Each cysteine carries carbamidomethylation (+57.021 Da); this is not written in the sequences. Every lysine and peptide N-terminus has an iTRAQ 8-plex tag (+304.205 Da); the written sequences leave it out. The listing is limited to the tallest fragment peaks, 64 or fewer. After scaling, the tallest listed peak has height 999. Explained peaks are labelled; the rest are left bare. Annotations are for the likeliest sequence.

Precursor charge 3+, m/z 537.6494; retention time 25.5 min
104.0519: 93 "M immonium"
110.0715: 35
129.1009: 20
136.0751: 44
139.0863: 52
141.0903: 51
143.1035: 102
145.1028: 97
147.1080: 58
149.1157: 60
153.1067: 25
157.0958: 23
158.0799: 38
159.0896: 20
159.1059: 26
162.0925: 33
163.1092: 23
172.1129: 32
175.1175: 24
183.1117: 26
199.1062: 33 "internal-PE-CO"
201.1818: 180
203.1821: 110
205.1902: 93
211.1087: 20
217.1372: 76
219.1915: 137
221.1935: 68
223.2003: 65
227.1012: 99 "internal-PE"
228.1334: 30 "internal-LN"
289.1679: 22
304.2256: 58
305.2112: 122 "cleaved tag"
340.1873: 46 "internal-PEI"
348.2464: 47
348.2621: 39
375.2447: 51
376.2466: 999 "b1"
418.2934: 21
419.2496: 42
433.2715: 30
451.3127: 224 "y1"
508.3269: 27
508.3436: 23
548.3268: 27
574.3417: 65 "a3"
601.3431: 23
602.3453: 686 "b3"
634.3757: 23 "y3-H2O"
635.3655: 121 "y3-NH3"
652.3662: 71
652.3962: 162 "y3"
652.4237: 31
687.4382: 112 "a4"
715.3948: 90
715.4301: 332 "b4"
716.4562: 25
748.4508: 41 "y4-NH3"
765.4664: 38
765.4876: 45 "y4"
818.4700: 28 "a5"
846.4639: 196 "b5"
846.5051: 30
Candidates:
1) APEIMLNSK	very high
Mods: only the fixed ones
Elemental formula: C57[13C]14H123N17[15N]2O20S
Mass error: -3.7 ppm
Intensity explained: 61%
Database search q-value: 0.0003
Source protein: Mitogen-activated protein kinase (MAPK3, A0ABI7ZVT5)
Protein's organism: Felis catus
Order not fixed by the main ion series: P2-E3, N7-S8

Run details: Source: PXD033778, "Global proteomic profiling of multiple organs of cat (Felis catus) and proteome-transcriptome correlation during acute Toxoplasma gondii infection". The material is from Felis catus. Conditions of this sample: time: 7 days post-infection. The peptides result from digestion with trypsin. Spectra were acquired on TripleTOF 5600.